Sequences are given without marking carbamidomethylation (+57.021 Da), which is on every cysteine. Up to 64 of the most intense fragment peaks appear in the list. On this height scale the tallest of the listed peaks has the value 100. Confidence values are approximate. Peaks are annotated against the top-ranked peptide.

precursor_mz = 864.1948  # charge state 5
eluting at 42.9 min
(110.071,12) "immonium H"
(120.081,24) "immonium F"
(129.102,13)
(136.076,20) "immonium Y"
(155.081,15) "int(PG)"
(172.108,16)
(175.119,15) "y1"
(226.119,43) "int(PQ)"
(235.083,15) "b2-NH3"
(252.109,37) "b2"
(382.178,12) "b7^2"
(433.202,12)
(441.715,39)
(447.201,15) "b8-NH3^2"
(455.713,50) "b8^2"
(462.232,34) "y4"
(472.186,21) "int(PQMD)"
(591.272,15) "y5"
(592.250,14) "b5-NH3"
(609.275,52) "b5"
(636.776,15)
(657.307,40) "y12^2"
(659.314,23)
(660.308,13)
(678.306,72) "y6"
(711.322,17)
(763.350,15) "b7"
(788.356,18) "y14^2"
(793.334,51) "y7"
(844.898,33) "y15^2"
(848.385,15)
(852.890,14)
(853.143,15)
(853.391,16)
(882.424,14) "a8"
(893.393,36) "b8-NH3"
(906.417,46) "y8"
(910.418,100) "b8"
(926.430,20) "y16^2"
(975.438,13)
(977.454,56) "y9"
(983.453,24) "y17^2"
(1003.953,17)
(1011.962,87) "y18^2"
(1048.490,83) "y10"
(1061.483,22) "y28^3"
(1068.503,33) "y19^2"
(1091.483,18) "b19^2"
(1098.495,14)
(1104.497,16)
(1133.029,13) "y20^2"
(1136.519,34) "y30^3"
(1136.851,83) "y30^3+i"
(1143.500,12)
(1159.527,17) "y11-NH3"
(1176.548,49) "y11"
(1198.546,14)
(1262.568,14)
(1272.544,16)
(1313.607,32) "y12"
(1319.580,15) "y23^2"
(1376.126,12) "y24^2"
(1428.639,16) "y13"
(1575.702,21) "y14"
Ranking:
  NHKNDPGFPQMDGKLDEEELGNYLFDHQAALDSEGTER - firm
PTMs: none | Elemental formula: C184H274N52O67S | Monoisotopic mass: 4315.9353 Da | Intensity explained: 82% | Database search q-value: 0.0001 | Neutral mass: 4315.938 Da | Order not shown by the fragments: N1-H2, K3-D5, P6-G7, P9-Q10, M11-K14, D16-E18, G35-E37

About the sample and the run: Species sampled: Prevotella intermedia ATCC 25611 = DSM 20706. Recorded for this sample: strain: ATCC 25611. Enzymatic digestion was performed using trypsin. The mass spectrometer used for acquisition was Orbitrap Fusion Lumos.